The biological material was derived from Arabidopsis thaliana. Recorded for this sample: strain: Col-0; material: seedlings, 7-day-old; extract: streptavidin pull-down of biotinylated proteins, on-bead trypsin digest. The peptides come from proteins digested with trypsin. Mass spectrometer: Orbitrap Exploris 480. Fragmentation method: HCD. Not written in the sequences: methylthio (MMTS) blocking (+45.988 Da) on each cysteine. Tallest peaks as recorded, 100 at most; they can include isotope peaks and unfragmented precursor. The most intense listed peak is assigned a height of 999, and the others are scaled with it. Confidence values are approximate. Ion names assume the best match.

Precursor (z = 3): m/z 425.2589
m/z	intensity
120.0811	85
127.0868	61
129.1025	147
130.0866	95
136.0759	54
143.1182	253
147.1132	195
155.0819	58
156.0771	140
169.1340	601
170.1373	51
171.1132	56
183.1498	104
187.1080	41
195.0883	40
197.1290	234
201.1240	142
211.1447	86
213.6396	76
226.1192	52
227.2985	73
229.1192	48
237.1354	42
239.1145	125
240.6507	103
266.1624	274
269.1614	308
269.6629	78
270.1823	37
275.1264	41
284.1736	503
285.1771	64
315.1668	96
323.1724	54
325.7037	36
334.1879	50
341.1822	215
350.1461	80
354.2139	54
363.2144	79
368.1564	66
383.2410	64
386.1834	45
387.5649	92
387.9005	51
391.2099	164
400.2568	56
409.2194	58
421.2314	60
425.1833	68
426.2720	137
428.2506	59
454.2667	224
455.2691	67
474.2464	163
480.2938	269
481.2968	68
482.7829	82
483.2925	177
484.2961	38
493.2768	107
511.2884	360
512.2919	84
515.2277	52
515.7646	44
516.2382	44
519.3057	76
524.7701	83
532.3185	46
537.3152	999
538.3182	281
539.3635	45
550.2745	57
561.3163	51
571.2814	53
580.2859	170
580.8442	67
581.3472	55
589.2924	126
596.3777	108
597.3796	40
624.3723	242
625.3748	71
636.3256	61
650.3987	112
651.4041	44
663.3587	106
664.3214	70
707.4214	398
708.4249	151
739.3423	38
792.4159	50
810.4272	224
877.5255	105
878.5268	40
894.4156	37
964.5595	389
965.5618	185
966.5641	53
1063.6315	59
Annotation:
mz,ion
147.11,y1
284.17,y2
383.24,y3
480.29,y4
240.65,y4 2+
537.32,y5
269.16,y5 2+
650.40,y6
325.70,y6 2+
707.42,y7
354.21,y7 2+
877.53,y9
964.56,y10
482.78,y10 2+
1063.63,y11
532.32,y11 2+
580.84,y12 2+
387.56,y12 3+
211.14,b2
454.27,b5
624.37,b7
129.10,y1-H2O
130.09,y1-NH3
266.16,y2-H2O
183.15,a2
426.27,a5
596.38,a7
127.09,int. GP-CO
143.12,int. GI-CO
155.08,int. GP
169.13,int. PV-CO
171.11,int. GI
187.11,int. VS
197.13,int. PV
237.14,int. VH
315.17,int. SGIG
334.19,int. PVH
341.18,int. PVSG
391.21,int. GPVH
511.29,int. PVSGIG
170.14,int. PV-CO isotope
269.66,y5 2+ isotope
285.18,y2 isotope
387.90,y12 3+ isotope
455.27,b5 isotope
481.30,y4 isotope
512.29,int. PVSGIG isotope
538.32,y5 isotope
581.35,y12 2+ isotope
597.38,a7 isotope
625.37,b7 isotope
651.40,y6 isotope
708.42,y7 isotope
878.53,y9 isotope
965.56,y10 isotope
966.56,y10 2nd isotope
Hits:
  IPVSGIGIGPVHK	confident, 99%
PTMs: none
Calculated monoisotopic mass: 1272.7554 Da
Precursor error: -0.4 ppm
Share of listed intensity explained: 72%
Cleavages seen: 12 of 12
Precursor neutral mass: 1272.755 Da
Residues whose order the peaks leave open: none